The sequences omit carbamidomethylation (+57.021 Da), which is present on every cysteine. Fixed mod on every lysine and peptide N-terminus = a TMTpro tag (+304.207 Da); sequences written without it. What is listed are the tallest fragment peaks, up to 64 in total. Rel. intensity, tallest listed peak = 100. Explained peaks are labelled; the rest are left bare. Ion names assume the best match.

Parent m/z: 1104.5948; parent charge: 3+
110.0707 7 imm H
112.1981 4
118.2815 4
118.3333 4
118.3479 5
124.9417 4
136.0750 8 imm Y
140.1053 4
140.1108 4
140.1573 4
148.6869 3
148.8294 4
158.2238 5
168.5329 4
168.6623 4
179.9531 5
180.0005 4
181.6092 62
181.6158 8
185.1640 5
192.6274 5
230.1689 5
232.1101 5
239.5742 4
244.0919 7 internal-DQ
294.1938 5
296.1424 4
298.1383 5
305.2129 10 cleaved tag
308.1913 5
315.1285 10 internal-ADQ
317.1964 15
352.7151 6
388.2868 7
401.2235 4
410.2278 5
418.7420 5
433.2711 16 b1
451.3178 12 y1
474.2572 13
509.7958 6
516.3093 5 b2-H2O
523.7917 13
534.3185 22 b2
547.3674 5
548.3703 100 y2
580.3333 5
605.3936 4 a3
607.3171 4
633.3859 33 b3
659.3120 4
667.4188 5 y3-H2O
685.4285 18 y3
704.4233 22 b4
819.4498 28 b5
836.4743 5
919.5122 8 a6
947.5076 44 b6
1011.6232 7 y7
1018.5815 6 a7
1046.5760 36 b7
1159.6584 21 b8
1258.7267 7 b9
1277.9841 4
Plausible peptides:
1) QTVADQVLVGSYCVFSNQGGLVHPK: 99%
Calculated mass: 3310.7629 Da
Mass error: -0.1 ppm
Explained intensity: 62%
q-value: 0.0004
Precursor neutral mass: 3310.763 Da

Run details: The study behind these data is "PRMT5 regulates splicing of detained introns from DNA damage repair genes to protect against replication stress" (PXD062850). The sample originates from Homo sapiens. The peptides result from digestion with trypsin. Tandem mass spectra were obtained on Orbitrap Eclipse by means of HCD fragmentation.